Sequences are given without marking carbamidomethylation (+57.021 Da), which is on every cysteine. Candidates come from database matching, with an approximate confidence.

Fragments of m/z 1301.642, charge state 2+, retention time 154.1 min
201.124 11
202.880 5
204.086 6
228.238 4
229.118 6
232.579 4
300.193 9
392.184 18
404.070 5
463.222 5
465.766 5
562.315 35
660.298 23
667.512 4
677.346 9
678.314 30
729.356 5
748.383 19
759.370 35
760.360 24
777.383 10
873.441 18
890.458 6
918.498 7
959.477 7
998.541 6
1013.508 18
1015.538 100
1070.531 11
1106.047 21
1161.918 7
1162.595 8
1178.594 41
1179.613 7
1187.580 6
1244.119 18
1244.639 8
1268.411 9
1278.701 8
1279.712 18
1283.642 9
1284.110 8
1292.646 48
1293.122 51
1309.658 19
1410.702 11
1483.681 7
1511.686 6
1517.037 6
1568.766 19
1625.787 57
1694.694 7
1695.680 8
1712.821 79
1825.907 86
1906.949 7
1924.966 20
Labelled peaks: 562.315 y4, 677.346 y5 +D, 748.383 y6 +A, 918.498 y8 +GI, 1015.538 y9 +P, 1178.594 y10 +Y, 1309.658 y11 +M, 1410.702 y12 +T, 1568.766 y14 +GT, 1625.787 y15 +G, 1712.821 y16 +S, 1825.907 y17 +L, 1924.966 y18 +V, 1013.508 y19^2+ +T, 1070.531 y20^2+ +N, 1106.047 y21^2+ +A, 1187.580 y22^2+ +Y, 1244.119 y23^2+ +L, 229.118 b2 +DL, 392.184 b3 +Y, 463.222 b4 +A, 678.314 b6 +NT, 777.383 b7 +V, 890.458 b8 +L, 1906.949 y18-H2O, 660.298 b6-H2O, 759.370 b7-H2O, 760.360 b7-NH3, 873.441 b8-NH3, 959.477 b9-H2O, 201.124 a2, 1292.646 precursor-H2O^2+, 1293.122 precursor-NH3^2+, 300.193 int. VLS
Sequence: DLYANTVLSGGTTMYPGIADRMQK
Confidence: 0.50
Could also be: DLYANTVLSGGTTMYPGLADRMQK (0.50)
Neutral mass: 2601.269 Da

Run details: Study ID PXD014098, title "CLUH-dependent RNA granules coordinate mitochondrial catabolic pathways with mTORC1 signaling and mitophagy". Taxonomy: Mus musculus. Sample conditions: material: primary hepatocytes; genotype: liver-specific Cluh knockout. The peptides come from proteins digested with trypsin. Tandem mass spectra were obtained on Q Exactive by means of HCD fragmentation.